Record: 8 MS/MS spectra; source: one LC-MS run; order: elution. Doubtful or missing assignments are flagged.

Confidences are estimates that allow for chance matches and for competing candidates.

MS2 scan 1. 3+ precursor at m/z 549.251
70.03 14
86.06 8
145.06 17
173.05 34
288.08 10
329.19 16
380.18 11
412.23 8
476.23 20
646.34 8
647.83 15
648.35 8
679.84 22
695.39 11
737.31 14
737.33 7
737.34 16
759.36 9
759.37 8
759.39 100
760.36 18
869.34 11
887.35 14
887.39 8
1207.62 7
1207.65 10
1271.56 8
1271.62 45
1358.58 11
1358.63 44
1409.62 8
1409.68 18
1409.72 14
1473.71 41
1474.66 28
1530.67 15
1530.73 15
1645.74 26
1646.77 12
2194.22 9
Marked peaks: 329.19: y3, 759.37: y7, 380.18: y7++, 1473.71: y12, 737.34: y12++, 1530.73: y13, 173.05: b2, 887.39: b7, 145.06: a2, 1645.74: precursor, 1646.77: precursor M+1
Top hit: DGYM(ox)YIKVSDEGPR
How sure: 0.90
Alternatives: none found
Elemental formula: C71H108N18O25S
Monoisotopic mass: 1644.7454 Da
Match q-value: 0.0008
Protein's organism: Limosilactobacillus reuteri

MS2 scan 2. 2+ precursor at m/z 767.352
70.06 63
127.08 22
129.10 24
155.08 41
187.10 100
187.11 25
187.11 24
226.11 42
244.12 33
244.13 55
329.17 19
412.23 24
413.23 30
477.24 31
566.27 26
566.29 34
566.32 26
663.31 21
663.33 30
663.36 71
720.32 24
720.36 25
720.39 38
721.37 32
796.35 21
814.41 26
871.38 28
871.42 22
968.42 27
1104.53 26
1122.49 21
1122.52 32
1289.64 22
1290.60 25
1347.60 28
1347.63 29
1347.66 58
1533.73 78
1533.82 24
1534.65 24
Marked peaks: nothing assigned
Top hit: none found

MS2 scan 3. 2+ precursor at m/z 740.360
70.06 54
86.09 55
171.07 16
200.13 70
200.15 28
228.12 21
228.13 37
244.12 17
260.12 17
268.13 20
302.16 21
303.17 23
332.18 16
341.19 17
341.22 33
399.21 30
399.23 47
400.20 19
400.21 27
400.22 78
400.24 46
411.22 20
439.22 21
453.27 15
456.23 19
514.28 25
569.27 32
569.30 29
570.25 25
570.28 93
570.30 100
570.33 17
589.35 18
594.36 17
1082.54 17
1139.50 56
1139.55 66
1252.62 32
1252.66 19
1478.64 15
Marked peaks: 589.35: y6, 1082.54: y10, 1139.55: y11, 570.28: y11++, 1252.62: y12, 228.13: b2, 341.22: b3, 244.12: y2-NH3, 200.15: a2, 399.23: int LLGD
Top hit: NLLGDTNYASVANK
How sure: 0.60
Alternatives: anything else (0.40)

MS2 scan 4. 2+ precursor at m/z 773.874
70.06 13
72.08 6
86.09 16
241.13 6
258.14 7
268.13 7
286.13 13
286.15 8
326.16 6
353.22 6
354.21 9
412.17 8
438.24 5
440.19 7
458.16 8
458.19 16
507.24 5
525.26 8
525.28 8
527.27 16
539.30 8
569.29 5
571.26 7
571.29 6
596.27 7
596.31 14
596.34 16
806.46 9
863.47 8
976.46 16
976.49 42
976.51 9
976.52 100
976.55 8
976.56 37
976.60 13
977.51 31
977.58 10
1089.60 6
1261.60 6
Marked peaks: nothing assigned
Top hit: no reliable match

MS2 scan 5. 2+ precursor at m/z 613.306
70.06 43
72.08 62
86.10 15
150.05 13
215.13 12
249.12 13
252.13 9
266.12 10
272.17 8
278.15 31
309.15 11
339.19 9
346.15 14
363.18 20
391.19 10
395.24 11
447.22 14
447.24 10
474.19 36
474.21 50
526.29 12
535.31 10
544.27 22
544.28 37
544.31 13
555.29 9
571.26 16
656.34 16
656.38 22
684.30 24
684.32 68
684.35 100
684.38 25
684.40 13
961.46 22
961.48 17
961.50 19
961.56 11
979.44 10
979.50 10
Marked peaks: nothing assigned
Top hit: none found

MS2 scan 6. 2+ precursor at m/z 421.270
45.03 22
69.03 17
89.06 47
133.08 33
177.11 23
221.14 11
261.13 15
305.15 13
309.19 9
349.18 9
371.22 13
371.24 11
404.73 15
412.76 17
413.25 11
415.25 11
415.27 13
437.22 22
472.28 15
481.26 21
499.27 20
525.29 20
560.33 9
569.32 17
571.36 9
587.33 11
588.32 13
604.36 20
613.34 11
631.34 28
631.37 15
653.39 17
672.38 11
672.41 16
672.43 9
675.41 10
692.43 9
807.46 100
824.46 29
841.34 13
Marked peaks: nothing assigned
Top hit: unknown

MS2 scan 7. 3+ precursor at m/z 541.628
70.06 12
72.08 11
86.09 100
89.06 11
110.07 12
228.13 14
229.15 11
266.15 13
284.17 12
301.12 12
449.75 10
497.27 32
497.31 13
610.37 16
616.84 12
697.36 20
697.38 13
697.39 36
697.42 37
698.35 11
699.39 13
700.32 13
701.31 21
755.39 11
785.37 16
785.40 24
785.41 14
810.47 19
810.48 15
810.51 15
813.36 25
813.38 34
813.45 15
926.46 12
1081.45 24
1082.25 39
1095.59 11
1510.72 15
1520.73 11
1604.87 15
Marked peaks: 284.17: y2, 497.27: y4, 610.37: y5, 697.39: y6, 810.48: y7, 1095.59: y10, 616.84: y11++, 698.35: y12++, 755.39: y13++, 228.13: b2, 700.32: b6, 813.38: b7, 926.46: b8, 86.09: a1, 72.08: imm. V, 110.07: imm. H
Top hit: LNYHDGILSINVHK
How sure: 0.99
Alternatives: none found
Elemental formula: C73H115N21O21
Monoisotopic mass: 1621.8576 Da
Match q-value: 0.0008
Protein's organism: Lacticaseibacillus casei

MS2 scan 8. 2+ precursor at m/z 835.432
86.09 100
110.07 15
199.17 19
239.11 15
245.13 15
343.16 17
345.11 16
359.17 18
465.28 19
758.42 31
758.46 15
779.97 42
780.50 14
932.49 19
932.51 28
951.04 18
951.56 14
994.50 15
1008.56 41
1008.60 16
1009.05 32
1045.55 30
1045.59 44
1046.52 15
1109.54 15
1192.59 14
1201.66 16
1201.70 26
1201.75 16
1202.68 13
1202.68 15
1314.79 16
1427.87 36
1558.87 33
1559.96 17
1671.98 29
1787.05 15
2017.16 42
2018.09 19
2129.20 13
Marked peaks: nothing assigned
Top hit: no reliable match

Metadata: Experimental condition: organism: Lactobacillus reuteri; strain: ATCC 23272; material: membrane vesicles; time: 60 h growth; medium: MRS broth, anaerobic. Digestion was done with trypsin. Instrument = TripleTOF 5600.